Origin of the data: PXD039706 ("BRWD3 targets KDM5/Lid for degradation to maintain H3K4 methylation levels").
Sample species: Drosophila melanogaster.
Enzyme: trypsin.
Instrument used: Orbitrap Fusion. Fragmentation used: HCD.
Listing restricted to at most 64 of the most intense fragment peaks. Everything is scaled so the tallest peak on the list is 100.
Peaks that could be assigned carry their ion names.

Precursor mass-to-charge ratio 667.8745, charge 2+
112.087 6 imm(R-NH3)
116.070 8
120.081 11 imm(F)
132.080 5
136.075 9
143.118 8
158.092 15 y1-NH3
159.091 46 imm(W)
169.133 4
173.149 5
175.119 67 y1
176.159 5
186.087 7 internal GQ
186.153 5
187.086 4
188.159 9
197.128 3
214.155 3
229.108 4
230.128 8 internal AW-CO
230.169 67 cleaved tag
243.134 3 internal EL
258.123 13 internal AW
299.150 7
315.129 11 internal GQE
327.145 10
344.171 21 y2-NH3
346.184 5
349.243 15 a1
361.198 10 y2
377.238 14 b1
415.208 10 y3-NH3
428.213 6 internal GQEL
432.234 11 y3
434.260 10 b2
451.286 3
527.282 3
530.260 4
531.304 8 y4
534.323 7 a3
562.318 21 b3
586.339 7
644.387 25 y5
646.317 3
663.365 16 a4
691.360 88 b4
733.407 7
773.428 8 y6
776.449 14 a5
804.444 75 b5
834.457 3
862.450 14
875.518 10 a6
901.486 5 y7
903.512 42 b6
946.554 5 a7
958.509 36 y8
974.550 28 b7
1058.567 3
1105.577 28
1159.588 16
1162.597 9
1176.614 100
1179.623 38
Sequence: [+229.1629]-FGQELVAWR (confident, 99%)
Elemental formula: C60[13C]4H96N15[15N]O15; Monoisotopic mass: 1333.7346 Da; Error: -0.1 ppm; Bond coverage: 8 of 8; Species: Drosophila melanogaster; Precursor neutral mass: 1333.734 Da